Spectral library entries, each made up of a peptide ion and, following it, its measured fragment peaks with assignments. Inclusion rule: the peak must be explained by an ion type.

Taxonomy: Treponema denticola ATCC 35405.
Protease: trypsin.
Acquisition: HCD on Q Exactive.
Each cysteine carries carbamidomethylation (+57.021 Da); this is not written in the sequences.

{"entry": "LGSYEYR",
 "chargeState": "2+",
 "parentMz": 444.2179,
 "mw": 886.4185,
 "peak_list": [[136.08, 80, "immonium Y"], [143.12, 16, "a2"], [158.09, 35, "y1-NH3"], [171.11, 25, "b2"], [175.12, 100, "y1"], [321.16, 21, "y2-NH3"], [338.18, 61, "y2"], [467.23, 18, "y3"], [630.29, 14, "y4"], [717.32, 26, "y5"], [774.34, 70, "y6"]]}
Estimated confidence: 0.99

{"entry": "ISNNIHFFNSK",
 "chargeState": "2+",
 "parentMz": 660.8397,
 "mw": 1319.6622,
 "peak_list": [[120.08, 34, "immonium F"], [129.10, 100, "y1-H2O"], [130.09, 25, "y1-NH3"], [147.11, 34, "y1"], [173.13, 14, "a2"], [183.11, 10, "b2-H2O"], [184.07, 5, "internal SN-H2O"], [201.12, 11, "b2"], [202.08, 25, "internal SN"], [216.13, 7, "y2-H2O"], [228.13, 6, "internal NI"], [229.09, 11, "internal NN"], [234.14, 20, "y2"], [251.15, 6, "internal IH"], [257.14, 6, "internal HF-CO"], [285.13, 17, "internal HF"], [295.15, 5, "internal FF"], [316.13, 11, "internal SNN"], [331.16, 6, "y3-NH3"], [348.19, 13, "y3"], [349.15, 5, "internal FNS"], [390.20, 5, "y6²⁺"], [401.22, 5, "a4"], [412.18, 5, "b4-NH3"], [429.21, 13, "b4"], [432.20, 5, "internal HFF"], [478.23, 9, "y4-NH3"], [495.26, 42, "y4"], [546.25, 5, "internal HFFN"], [642.32, 22, "y5"], [762.36, 5, "y6-NH3"], [779.39, 24, "y6"]]}
Estimated confidence: 0.99